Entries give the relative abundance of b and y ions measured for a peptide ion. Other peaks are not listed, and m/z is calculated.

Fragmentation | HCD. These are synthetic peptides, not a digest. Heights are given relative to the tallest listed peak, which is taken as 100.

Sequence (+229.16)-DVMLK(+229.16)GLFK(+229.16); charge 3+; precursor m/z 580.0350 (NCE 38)
345.197 Th, 62 "b1"
376.276 Th, 100 "y1"
523.344 Th, 62 "y2"
525.857 Th, 25 "y5++"
575.306 Th, 38 "b3"
582.399 Th, 25 "y6++"
608.380 Th, 38 "b7++"
647.920 Th, 38 "y7++"
681.915 Th, 25 "b8++"
688.390 Th, 25 "b4"
693.450 Th, 50 "y4"
697.454 Th, 62 "y8++"

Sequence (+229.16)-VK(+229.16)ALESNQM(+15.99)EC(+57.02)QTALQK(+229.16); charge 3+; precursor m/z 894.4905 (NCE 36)
329.239 Th, 16 "b1"
343.752 Th, 8 "b2++"
376.276 Th, 96 "y1"
379.270 Th, 13 "b3++"
435.812 Th, 18 "b4++"
459.285 Th, 2 "y6++"
500.334 Th, 40 "b5++"
504.334 Th, 100 "y2"
539.300 Th, 1 "y7++"
543.850 Th, 14 "b6++"
600.871 Th, 50 "b7++"
617.418 Th, 89 "y3"
664.901 Th, 92 "b8++"
686.497 Th, 16 "b2"
688.456 Th, 95 "y4"
738.418 Th, 23 "b9++"
789.503 Th, 89 "y5"
802.940 Th, 24 "b10++"
870.618 Th, 18 "b4"
882.955 Th, 12 "b11++"
917.562 Th, 39 "y6"
946.984 Th, 8 "b12++"
997.508 Th, 4 "b13++"
999.660 Th, 36 "b5"
1033.027 Th, 5 "b14++"
1077.592 Th, 40 "y7"
1086.692 Th, 13 "b6"
1200.735 Th, 31 "b7"
1206.635 Th, 30 "y8"
1328.794 Th, 22 "b8"
1353.670 Th, 4 "y9"

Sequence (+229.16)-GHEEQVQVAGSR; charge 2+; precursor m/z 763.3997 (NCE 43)
175.119 Th, 91 "y1"
262.151 Th, 14 "y2"
287.192 Th, 95 "b1"
319.172 Th, 33 "y3"
390.210 Th, 51 "y4"
424.251 Th, 86 "b2"
455.235 Th, 72 "b6++"
489.278 Th, 30 "y5"
519.264 Th, 49 "b7++"
553.293 Th, 67 "b3"
568.799 Th, 9 "b8++"
617.337 Th, 33 "y6"
620.307 Th, 12 "y11++"
682.336 Th, 95 "b4"
716.405 Th, 30 "y7"
810.394 Th, 100 "b5"
844.464 Th, 51 "y8"
909.463 Th, 51 "b6"
973.506 Th, 53 "y9"
1037.521 Th, 33 "b7"
1102.549 Th, 33 "y10"
1136.590 Th, 5 "b8"
1239.608 Th, 14 "y11"
1351.680 Th, 21 "b11"

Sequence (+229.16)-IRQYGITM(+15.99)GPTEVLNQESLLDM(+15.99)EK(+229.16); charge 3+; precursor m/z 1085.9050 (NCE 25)
652.354 Th, 14 "y3"
767.381 Th, 14 "y4"
846.453 Th, 29 "b13++"
880.465 Th, 14 "y5"
902.995 Th, 14 "b14++"
1024.046 Th, 14 "b16++"
1080.581 Th, 100 "y7"
1088.567 Th, 14 "b17++"
1245.167 Th, 14 "b20++"
1302.681 Th, 14 "b21++"

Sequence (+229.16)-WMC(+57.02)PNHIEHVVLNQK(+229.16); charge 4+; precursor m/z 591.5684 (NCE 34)
252.671 Th, 1 "y2++"
309.692 Th, 4 "y3++"
366.234 Th, 2 "y4++"
376.276 Th, 31 "y1"
416.250 Th, 3 "b1"
478.892 Th, 26 "b9+++"
504.334 Th, 24 "y2"
511.915 Th, 10 "b10+++"
528.241 Th, 19 "b6++"
544.937 Th, 4 "b11+++"
547.290 Th, 5 "b2"
582.632 Th, 1 "b12+++"
584.783 Th, 13 "b7++"
618.377 Th, 43 "y3"
620.646 Th, 2 "b13+++"
649.305 Th, 60 "b8++"
707.321 Th, 7 "b3"
717.834 Th, 100 "b9++"
723.425 Th, 1 "y10++"
731.461 Th, 28 "y4"
767.368 Th, 26 "b10++"
816.902 Th, 12 "b11++"
830.530 Th, 6 "y5"
873.445 Th, 2 "b12++"
918.416 Th, 4 "b5"
930.466 Th, 1 "b13++"
1055.475 Th, 3 "b6"
1168.559 Th, 4 "b7"
1297.602 Th, 3 "b8"